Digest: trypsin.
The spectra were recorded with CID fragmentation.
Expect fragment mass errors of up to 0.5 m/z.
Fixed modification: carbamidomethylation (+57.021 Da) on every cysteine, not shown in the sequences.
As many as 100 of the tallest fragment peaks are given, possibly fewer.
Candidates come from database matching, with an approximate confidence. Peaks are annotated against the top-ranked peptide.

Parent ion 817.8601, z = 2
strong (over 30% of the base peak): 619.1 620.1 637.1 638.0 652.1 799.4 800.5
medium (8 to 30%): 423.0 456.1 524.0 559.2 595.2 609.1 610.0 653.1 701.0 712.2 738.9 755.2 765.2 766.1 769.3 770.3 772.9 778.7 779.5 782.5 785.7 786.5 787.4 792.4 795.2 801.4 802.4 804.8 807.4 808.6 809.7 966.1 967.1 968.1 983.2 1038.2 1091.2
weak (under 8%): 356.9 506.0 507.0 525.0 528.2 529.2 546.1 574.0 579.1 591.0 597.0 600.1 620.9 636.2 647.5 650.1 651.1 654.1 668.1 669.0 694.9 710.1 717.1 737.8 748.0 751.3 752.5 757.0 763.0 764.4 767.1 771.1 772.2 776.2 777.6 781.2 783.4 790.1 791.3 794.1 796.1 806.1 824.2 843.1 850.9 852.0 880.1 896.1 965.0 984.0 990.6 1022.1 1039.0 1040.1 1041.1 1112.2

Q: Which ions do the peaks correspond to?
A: 652.1 is y6, 524.0 is y4, 967.1 is y9, 765.2 is y7, 983.2 is b9, 968.1 is y9 isotope, 808.6 is p-H2O^2+, 653.1 is y6 isotope, 595.2 is y5, 766.1 is y7 isotope, 1038.2 is y10, 755.2 is b7, 651.1 is b6-NH3, 525.0 is y4 isotope, 506.0 is y4-H2O, 668.1 is b6, 650.1 is b6-H2O, 984.0 is b9 isotope, 597.0 is b5, 880.1 is y8, 579.1 is b5-H2O

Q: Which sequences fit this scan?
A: SFFSQASDLGADM(+15.99)SR
Estimated confidence: almost certain

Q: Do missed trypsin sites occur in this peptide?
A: Missed cleavages: none.

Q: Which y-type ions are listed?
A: y4, y5, y6, y7, y8, y9 and y10.